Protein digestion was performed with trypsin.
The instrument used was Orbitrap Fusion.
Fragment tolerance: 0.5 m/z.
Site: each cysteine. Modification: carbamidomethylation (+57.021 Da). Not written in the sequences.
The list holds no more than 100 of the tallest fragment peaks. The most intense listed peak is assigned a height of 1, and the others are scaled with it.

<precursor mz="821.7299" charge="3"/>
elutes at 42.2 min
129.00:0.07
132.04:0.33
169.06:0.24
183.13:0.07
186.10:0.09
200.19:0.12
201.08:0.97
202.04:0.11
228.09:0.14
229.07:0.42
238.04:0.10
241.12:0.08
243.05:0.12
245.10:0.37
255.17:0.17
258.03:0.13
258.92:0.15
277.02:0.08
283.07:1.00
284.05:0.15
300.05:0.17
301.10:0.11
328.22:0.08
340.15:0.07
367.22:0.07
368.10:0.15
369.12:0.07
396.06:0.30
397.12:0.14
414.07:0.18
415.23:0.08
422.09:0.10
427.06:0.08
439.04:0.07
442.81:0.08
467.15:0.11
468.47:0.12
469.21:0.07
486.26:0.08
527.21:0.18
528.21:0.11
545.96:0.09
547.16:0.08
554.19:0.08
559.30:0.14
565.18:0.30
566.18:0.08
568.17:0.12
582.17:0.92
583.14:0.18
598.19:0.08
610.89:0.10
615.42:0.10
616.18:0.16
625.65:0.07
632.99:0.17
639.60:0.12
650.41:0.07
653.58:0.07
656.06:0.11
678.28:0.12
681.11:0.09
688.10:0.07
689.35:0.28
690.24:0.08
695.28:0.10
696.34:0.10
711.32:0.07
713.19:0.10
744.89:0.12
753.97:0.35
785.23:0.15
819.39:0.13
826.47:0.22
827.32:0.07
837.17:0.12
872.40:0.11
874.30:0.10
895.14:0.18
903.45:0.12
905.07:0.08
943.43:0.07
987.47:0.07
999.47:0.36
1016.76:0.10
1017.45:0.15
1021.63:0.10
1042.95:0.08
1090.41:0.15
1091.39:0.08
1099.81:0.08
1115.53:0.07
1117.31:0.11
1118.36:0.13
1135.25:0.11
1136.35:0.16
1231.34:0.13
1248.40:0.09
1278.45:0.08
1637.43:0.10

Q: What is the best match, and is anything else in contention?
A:
1. DIEQFYHTTIEEMPANIADLI - 0.99

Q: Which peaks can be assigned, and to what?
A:
mz,ion
132.04,y1
201.08,a2
229.07,b2
245.10,y2
340.15,b3-H2O
467.15,b7^2
469.21,b4-NH3
486.26,b4
568.17,b9^2
689.35,b11^2
711.32,y7-H2O
744.89,b12-H2O^2
753.97,b12^2
819.39,b13^2
826.47,y8
827.32,y8+i
903.45,b15^2
1017.45,b17^2 or b8-NH3
1118.36,y19^2 or b9-NH3
1248.40,b10

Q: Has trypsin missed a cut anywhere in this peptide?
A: Missed cleavages: none.

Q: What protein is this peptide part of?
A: Eukaryotic initiation factor 4A (eIF4A, Q02748, Drosophila melanogaster), residues 383 to 403; the same sequence is also encoded elsewhere (other genes: 1).